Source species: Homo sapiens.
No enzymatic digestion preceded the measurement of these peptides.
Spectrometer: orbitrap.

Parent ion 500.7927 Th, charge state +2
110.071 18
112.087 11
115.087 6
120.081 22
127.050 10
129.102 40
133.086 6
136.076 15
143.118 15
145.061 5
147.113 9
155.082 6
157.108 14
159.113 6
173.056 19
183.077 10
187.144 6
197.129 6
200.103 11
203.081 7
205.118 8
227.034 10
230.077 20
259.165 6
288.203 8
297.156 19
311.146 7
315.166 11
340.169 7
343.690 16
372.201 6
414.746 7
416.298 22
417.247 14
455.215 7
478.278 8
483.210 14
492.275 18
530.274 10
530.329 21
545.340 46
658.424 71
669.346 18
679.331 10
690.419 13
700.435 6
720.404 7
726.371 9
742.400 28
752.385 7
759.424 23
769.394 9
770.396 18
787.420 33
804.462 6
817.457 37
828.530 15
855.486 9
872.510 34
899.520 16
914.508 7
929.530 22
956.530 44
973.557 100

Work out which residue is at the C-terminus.
K (lysine).

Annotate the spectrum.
{"imm R-NH3": 112.087, "y_1-H2O": 129.102, "a_2": 145.061, "y_1": 147.113, "b_2": 173.056, "b_3": 230.077, "y_3": 416.298, "prec-NH3++": 492.275, "y_4": 545.340, "y_5": 658.424, "y_7": 828.530}

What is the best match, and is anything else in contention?
GDGLIELRK
Posterior probability: 0.99

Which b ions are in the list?
b2 and b3.

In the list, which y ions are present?
y1, y3, y4, y5 and y7.